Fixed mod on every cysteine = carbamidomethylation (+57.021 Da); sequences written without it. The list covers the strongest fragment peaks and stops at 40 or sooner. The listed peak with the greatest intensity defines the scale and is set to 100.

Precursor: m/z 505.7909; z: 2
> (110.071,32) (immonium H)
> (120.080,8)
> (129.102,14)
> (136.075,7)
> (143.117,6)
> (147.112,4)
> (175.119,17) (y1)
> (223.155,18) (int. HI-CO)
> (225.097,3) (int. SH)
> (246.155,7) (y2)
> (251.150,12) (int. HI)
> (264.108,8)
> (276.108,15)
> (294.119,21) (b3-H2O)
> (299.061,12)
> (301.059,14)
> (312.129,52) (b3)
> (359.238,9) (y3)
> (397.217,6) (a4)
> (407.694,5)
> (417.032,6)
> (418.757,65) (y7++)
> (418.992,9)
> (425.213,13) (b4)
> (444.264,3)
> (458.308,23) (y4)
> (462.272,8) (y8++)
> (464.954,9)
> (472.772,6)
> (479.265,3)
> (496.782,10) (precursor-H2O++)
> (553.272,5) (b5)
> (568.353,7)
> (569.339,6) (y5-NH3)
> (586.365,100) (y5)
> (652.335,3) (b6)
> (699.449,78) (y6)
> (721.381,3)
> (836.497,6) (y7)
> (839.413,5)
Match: SSHIQVLAR
Assignment confidence: 0.99
Chemical formula: C43H75N15O13
Precursor error: +0.4 ppm
Bonds covered: 8 of 8
Observed mass: 1009.567 Da

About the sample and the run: Origin (species): Homo sapiens. Peptides were fragmented with HCD.